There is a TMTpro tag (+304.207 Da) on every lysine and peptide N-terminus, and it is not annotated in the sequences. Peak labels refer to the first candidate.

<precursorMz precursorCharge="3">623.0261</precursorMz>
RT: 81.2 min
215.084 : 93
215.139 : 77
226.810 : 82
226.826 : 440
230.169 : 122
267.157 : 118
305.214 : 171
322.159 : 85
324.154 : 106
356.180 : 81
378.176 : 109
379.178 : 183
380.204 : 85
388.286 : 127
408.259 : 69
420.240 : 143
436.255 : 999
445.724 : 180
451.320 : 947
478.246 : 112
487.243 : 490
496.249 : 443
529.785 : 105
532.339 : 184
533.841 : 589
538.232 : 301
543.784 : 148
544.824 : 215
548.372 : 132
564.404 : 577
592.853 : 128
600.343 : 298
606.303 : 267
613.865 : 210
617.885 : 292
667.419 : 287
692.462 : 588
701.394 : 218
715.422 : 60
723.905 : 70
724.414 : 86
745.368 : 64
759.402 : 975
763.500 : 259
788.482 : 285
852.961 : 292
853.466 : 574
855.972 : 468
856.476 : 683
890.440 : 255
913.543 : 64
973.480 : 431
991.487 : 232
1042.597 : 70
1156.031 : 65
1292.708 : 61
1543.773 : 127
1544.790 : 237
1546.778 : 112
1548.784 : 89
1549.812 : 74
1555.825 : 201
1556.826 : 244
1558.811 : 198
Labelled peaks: 451.320 is y1; 564.404 is y2; 692.462 is y4; 763.500 is y5; 436.255 is b1; 759.402 is b4; 890.440 is b5; 991.487 is b6; 973.480 is b6-H2O; 408.259 is a1; 324.154 is internal-PPE; 305.214 is cleaved tag
Candidate sequences:
1) MPPEMTLAGAIK (prob. 0.99)
Theoretical neutral mass: 1866.0604 Da | Error: -2.1 ppm | Cleavages seen: 8 of 11 | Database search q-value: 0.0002 | From protein: Exonuclease (B9G79_03145, A0A1Z3N582) | Species: Bdellovibrio bacteriovorus | Measured neutral mass: 1866.056 Da | Residues the ladder does not order: P2-E4, G9-A10

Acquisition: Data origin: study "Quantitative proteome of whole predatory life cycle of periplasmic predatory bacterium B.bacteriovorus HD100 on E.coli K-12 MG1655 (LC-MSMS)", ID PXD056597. Sample organism: Bdellovibrio bacteriovorus HD100. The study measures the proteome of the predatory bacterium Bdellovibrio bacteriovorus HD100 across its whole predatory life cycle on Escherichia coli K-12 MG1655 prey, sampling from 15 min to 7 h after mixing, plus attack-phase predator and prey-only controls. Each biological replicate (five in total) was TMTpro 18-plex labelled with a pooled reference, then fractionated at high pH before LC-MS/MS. Protein digestion was performed with trypsin. Acquired on Orbitrap Fusion Lumos.